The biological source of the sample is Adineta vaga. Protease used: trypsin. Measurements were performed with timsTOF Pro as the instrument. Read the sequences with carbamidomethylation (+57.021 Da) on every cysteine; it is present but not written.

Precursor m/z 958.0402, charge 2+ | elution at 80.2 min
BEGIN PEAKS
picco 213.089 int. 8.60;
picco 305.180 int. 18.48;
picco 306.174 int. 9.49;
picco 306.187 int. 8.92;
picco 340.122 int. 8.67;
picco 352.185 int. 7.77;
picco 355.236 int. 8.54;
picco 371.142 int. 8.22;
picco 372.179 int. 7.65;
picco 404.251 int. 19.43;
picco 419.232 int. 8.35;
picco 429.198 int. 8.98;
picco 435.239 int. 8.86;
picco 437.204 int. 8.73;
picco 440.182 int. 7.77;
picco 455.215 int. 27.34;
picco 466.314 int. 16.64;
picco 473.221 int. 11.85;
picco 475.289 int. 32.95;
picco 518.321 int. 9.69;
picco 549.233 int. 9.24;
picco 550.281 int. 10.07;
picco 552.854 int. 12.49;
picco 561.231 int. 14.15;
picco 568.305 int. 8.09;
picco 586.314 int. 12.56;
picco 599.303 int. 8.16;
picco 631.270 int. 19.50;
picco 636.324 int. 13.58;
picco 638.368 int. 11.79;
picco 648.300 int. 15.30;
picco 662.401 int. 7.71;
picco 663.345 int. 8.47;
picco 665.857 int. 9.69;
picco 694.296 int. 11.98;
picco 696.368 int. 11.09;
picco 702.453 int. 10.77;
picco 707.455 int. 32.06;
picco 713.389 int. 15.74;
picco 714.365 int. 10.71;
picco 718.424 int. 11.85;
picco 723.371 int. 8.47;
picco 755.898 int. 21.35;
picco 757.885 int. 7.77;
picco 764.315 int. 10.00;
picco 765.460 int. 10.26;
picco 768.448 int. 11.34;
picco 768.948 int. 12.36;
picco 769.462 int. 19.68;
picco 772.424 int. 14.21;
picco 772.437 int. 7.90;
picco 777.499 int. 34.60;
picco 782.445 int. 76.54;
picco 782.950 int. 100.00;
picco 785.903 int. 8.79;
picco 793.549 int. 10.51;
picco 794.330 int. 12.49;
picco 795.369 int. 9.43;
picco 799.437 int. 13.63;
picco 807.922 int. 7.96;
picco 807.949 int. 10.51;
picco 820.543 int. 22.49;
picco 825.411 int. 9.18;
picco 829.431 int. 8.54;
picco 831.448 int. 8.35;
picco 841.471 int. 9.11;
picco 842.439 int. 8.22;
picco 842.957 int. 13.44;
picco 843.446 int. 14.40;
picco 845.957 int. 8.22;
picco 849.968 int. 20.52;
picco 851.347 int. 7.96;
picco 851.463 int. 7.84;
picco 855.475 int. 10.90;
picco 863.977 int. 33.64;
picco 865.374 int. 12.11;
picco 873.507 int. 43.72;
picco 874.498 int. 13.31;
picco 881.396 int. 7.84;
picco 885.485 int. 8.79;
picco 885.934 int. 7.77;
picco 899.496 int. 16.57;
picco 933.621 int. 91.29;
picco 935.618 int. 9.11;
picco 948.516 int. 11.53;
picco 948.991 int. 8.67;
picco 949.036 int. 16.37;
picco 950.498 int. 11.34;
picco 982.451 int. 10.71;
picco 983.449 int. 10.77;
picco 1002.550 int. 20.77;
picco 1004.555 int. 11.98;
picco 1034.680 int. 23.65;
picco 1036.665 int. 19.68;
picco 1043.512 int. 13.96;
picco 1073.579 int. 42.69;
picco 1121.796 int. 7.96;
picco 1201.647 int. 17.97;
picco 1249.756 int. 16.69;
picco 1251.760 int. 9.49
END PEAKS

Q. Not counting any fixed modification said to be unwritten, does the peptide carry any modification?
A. No, none to report.

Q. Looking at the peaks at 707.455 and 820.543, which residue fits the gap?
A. The spacing of 113.088 matches leucine or isoleucine (L/I), whose residue mass is 113.084.

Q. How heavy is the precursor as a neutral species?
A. 1914.066 Da, which is the difference m/z − 1.00728 multiplied by 2.

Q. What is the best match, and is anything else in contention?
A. {"RPLVLQLITSQGQEYAV": "99%"}

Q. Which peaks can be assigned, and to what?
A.
352.185,y3 +YAV
881.396,y8
982.451,y9 +T
466.314,b4
707.455,b6 +LQ
820.543,b7 +L
933.621,b8 +I
1034.680,b9 +T
1249.756,b11 +SQ
782.445,b14(2+) +GQE
863.977,b15(2+) +Y
899.496,b16(2+) +A
648.300,y6-H2O
855.475,b15-NH3(2+)
949.036,precursor-H2O(2+)
355.236,int(LQL)
782.950,b14(2+) isotope
983.449,y9 isotope

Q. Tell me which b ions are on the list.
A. b4, b6, b7, b8, b9, b11, b14, b15 and b16.

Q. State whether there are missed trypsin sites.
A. There are none.